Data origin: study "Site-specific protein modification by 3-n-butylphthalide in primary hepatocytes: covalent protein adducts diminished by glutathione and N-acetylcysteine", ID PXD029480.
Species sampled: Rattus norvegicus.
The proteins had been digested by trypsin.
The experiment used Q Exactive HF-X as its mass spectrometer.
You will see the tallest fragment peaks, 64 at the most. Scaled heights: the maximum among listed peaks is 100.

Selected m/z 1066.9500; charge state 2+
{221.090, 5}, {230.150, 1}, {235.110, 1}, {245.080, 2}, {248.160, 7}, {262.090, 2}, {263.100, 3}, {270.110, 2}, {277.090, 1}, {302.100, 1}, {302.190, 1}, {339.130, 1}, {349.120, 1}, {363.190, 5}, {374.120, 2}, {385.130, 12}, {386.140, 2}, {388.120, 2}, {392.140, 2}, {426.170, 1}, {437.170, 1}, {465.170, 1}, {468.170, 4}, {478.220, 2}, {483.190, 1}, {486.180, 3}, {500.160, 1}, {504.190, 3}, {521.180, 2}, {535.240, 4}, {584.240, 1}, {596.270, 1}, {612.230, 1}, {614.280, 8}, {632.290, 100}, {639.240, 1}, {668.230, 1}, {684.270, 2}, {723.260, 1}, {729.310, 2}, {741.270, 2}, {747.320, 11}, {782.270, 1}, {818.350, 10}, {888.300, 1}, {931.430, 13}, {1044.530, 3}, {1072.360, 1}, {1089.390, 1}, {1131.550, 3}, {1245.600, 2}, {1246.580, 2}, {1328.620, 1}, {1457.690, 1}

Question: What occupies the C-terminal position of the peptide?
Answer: Lysine, symbol K.

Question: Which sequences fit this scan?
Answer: GYFDEEM[+15.9949]NSILADPGDDTK (0.99)

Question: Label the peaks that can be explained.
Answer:
- y6+, 632.290
- y9+, 931.430
- y7+, 747.320
- y8+, 818.350
- y6-H2O+, 614.280
- y2+, 248.160
- b2+, 221.090
- y3+, 363.190
- y5+, 535.240
- y11+, 1131.550
- y10+, 1044.530
- internal-DEE, 374.120
- y12+, 1245.600
- y4+, 478.220
- y7-H2O+, 729.310
- internal-DPG, 270.110
- b6+, 741.270
- b6-H2O+, 723.260
- b4+, 483.190
- a5+, 584.240
- y2-H2O+, 230.150
- internal-M[+15.9949]NS, 349.120
- b9+, 1089.390
- b7+, 888.300
- b4-H2O+, 465.170
- internal-YFD, 426.170
- b9-NH3+, 1072.360
- b5+, 612.230